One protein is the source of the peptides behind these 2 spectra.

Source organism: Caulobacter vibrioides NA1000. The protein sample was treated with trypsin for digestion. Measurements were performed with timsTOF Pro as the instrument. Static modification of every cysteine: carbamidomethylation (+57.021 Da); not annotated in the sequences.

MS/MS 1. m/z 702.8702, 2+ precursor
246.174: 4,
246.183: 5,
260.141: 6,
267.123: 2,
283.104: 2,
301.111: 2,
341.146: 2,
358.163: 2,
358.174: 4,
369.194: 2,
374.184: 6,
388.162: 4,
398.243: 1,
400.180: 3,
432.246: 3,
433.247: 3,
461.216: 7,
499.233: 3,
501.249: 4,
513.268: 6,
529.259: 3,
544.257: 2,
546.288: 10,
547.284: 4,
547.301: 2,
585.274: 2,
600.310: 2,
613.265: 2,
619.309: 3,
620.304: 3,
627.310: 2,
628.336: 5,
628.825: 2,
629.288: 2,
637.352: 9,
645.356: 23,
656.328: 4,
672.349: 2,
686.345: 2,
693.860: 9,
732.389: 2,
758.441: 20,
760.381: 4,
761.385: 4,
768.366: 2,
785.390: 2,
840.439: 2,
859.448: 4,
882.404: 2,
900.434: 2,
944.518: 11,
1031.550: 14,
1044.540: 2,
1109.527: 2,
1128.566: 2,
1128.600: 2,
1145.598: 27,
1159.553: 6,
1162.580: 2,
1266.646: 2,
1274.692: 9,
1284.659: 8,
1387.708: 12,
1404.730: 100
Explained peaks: 246.183 [y2], 432.246 [y4], 546.288 [y5], 645.356 [y6], 758.441 [y7], 944.518 [y8], 1031.550 [y9], 1145.598 [y10], 637.352 [y11++], 260.141 [b2], 374.184 [b3], 461.216 [b4], 760.381 [b6], 859.448 [b7], 1044.540 [b9], 1159.553 [b10], 529.259 [y5-NH3], 628.336 [y6-NH3], 1128.566 [y10-NH3], 629.288 [b5-H2O], 732.389 [a6], 693.860 [prec-H2O++], 1404.730 [prec], 301.111 [int NAD], 388.162 [int NSW], 398.243 [int LVNA], 400.180 [int VNAD], 501.249 [int NSWL]
Assignment: MKNSWLVNADVK
How sure: confident

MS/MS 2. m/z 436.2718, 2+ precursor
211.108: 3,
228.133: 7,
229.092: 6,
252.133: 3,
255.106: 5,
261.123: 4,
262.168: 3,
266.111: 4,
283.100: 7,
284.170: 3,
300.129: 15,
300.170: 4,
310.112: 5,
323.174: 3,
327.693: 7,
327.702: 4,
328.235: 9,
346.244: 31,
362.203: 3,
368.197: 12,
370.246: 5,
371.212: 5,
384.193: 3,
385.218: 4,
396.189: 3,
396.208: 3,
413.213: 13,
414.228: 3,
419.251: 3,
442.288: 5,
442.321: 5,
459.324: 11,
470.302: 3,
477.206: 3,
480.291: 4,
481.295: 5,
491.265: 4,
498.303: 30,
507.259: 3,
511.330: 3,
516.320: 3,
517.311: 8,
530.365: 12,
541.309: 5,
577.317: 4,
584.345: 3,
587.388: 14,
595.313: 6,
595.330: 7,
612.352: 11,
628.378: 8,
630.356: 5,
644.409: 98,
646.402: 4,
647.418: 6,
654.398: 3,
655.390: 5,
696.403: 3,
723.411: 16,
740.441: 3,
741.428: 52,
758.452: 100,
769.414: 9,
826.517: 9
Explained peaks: 346.244 [y3], 459.324 [y4], 530.365 [y5], 587.388 [y6], 644.409 [y7], 758.452 [y8], 228.133 [b2], 413.213 [b5], 654.398 [b7], 327.702 [b7++], 328.235 [y3-H2O], 741.428 [y8-NH3], 371.212 [y8-NH3++], 211.108 [b2-NH3], 396.189 [b5-NH3], 385.218 [a5], 229.092 [int NGG], 300.129 [int NGGA], 370.246 [int GALK]
Assignment: INGGALKAK
How sure: confident

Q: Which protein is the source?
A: OmpW family outer membrane cation channel (ompW, A0A0H3C811).

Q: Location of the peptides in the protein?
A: MKNSWLVNADVK (169-180), INGGALKAK (190-198).

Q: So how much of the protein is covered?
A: The peptides cover 21 of the 214 residues, i.e. 10%.